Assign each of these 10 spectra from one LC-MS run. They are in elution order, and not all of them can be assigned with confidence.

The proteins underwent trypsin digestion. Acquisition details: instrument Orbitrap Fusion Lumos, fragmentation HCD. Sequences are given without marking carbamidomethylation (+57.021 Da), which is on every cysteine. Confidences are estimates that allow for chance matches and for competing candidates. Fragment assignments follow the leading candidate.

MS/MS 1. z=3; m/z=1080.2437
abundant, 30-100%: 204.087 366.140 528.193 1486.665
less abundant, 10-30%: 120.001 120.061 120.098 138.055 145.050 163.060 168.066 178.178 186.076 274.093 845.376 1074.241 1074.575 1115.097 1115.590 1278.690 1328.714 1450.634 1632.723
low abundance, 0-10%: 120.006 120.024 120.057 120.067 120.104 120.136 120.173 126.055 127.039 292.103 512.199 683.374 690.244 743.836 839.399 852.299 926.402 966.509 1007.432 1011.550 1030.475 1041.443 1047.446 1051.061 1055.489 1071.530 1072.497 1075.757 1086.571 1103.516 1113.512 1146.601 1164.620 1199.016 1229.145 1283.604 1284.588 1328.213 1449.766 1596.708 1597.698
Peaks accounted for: nothing assigned
Top candidate: not identified

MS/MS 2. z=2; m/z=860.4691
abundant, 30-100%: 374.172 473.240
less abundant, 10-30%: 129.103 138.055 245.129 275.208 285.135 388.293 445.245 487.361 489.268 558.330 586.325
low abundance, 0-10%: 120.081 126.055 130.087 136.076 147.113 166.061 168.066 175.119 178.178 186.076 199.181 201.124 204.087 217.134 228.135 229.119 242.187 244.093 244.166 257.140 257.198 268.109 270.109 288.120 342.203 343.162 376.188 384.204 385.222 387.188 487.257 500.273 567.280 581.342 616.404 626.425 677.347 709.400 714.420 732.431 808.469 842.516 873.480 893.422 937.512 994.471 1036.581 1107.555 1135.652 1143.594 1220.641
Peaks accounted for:
129.10: y1-H2O
130.09: y1-NH3
147.11: y1
201.12: a2
229.12: b2
342.20: b3
385.22: y3
567.28: b5-H2O
581.34: y5
709.40: y7
808.47: y8
937.51: y9
1036.58: y10
1135.65: y11
Top candidate: EVIN(+0.98)QVVEVGAPVTHK
Estimated probability: 50%
Competing matches: EVINQ(+0.98)VVEVGAPVTHK [35%]
The peaks do not settle the modification site.

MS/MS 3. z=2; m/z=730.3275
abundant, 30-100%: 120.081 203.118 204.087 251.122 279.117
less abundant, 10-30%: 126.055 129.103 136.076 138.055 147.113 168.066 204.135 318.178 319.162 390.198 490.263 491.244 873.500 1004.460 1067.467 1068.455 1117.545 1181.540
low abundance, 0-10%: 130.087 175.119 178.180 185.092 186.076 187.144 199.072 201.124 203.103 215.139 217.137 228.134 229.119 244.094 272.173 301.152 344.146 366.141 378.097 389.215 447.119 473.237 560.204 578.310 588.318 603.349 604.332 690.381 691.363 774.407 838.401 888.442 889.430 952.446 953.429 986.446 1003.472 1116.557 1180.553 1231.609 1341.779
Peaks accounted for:
120.08: immonium F
129.10: y1-H2O
130.09: y1-NH3
147.11: y1
204.14: y2
244.09: internal AN(+0.98)G
251.12: a2
279.12: b2
301.15: y3-H2O
319.16: y3
344.15: internal LDD
378.10: internal DDM(+15.99)
390.20: y4
473.24: y5-H2O
491.24: y5
604.33: y6
691.36: y7
838.40: y8
889.43: y9-CH4SO
953.43: y9
1004.46: y10-CH4SO
1068.46: y10
1117.55: y11-CH4SO
1181.54: y11
Top candidate: FMLDDM(+15.99)SITAN(+0.98)GK
Estimated probability: 90%
Competing matches: -

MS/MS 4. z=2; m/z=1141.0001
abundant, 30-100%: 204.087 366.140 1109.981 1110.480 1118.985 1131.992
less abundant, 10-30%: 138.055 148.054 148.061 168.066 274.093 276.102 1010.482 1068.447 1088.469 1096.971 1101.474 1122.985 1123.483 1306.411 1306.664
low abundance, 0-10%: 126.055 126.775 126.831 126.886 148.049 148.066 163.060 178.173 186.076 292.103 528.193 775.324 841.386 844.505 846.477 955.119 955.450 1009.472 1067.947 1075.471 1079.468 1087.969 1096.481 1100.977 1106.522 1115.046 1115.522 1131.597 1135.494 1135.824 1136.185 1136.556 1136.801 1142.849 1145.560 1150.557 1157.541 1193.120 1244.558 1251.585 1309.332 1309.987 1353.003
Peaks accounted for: nothing assigned
Top candidate: unknown

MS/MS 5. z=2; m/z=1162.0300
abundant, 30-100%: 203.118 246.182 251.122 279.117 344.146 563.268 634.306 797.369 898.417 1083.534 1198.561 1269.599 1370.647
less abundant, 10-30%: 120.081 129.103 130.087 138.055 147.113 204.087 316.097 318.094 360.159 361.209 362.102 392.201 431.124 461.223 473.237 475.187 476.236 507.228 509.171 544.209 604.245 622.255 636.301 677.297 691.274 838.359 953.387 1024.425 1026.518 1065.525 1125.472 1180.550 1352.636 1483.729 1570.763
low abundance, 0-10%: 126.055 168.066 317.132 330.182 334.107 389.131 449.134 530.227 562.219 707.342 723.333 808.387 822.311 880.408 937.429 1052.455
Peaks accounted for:
120.08: immonium F
129.10: y1-H2O
130.09: y1-NH3
147.11: y1
246.18: y2
251.12: a2
279.12: b2
316.10: internal DMS-H2O
318.09: internal SDD
334.11: internal DMS
344.15: internal LDD
360.16: internal MLD
361.21: y3
362.10: internal DDM
389.13: internal ASDD
392.20: b3
449.13: internal DDMS
475.19: internal MLDD
476.24: y4
507.23: b4
563.27: y5
604.25: b5-H2O
622.26: b5
634.31: y6
797.37: y7
822.31: b7-H2O
880.41: y8-H2O
898.42: y8
1026.52: y9
1065.53: y10-H2O
1083.53: y10
1180.55: y11-H2O
1198.56: y11
1269.60: y12
1352.64: y13-H2O
1370.65: y13
1483.73: y14
1570.76: y15
Top candidate: FMLDDMSITAN(+0.98)GKTYASDDVK
Estimated probability: 99%
Competing matches: -

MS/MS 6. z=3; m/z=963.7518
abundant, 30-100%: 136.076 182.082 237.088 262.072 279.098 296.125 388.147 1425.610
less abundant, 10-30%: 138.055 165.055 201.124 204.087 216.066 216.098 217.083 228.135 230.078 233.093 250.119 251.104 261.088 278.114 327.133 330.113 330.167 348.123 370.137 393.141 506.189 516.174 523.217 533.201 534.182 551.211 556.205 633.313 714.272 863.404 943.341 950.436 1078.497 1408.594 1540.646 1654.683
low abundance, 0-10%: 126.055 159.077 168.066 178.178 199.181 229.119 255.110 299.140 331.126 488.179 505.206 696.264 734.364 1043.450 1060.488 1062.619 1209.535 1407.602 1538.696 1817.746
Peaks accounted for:
136.08: immonium Y
159.08: b2
182.08: y1
255.11: b3-H2O
278.11: y2-H2O
279.10: y2-NH3
296.13: y2
327.13: internal NDP
330.11: internal MTD-H2O
330.17: internal TDL
331.13: internal TND
348.12: internal MTD
370.14: b4-H2O
388.15: b4
393.14: internal NDY
523.22: a5
533.20: b5-H2O
534.18: b5-NH3
551.21: b5
556.21: internal NDYY
633.31: internal PNGNHL
696.26: b6-H2O
714.27: b6
943.34: b8
1407.60: y24-H2O++
Top candidate: GTNDYYNDPNGNHLTESQMTDLINY
Estimated probability: 90%
Competing matches: -

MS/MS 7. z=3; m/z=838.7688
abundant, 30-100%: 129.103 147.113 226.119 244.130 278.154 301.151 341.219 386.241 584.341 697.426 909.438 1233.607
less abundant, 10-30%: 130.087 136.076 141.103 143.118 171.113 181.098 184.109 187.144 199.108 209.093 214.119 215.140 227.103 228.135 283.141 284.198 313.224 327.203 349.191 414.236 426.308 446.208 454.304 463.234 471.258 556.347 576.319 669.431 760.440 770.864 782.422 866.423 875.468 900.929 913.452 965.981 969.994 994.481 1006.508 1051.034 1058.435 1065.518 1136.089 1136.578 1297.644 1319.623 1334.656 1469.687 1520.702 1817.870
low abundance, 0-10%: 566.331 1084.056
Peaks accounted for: nothing assigned
Top candidate: unassigned

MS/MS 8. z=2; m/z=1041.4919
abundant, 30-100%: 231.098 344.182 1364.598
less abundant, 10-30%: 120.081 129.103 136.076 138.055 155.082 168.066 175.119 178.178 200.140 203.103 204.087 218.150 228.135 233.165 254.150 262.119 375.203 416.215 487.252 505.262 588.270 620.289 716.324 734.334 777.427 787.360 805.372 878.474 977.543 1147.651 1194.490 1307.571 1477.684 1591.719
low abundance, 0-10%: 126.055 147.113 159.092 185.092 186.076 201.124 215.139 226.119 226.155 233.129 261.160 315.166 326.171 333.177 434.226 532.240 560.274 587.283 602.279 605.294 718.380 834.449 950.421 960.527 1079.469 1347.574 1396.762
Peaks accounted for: nothing assigned
Top candidate: unidentified

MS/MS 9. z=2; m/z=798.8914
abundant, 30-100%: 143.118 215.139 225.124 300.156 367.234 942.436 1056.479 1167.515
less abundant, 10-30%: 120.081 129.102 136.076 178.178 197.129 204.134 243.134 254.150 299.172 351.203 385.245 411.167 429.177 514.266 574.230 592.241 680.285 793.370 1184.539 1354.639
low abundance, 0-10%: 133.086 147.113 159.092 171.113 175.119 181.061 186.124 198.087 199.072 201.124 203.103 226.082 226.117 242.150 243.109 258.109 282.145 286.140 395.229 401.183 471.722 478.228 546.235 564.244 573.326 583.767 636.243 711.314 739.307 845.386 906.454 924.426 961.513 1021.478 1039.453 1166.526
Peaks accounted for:
120.08: immonium F
129.10: y1-H2O
136.08: immonium Y
143.12: internal LG-CO
147.11: y1
171.11: internal LG
186.12: y2-H2O
204.13: y2
215.14: a2
225.12: b2-H2O
242.15: internal IQ
243.11: internal QN
243.13: b2
282.15: b3-H2O
299.17: internal GIQ
300.16: b3
351.20: y3
395.23: b4-H2O
429.18: internal PN(-17.03)FS
471.72: y8++
514.27: y4
583.77: y10-H2O++
592.24: internal PN(-17.03)FSY
739.31: internal PN(-17.03)FSYF
845.39: y7
924.43: y8-H2O
942.44: y8
1039.45: y9-NH3
1056.48: y9
1166.53: y10-H2O
1167.52: y10-NH3
1184.54: y10
1354.64: y12
Top candidate: ELGIQNPN(-17.03)FSYFGK
Estimated probability: 70%
Competing matches: -

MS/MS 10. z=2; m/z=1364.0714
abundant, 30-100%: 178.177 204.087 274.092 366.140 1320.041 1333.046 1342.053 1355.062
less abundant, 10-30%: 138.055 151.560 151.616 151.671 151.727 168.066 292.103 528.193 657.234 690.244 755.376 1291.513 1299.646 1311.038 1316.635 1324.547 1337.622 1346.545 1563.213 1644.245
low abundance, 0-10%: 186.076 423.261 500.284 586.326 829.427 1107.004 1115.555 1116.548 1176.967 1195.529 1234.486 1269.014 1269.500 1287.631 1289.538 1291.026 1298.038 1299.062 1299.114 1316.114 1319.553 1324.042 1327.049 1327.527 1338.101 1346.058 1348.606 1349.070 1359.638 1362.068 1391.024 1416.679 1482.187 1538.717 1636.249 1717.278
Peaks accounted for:
423.26: y3
586.33: y4
755.38: y5-NH3
829.43: y6
1115.56: y9
1176.97: y20++
1287.63: y11
1355.06: precursor-H2O++
Top candidate: IFNFGTDEYANDATSAQGWYYLK with an iron(III) ion in place of three protons (+52.911 Da) (unlocalised)
Estimated probability: 40%
Competing matches: -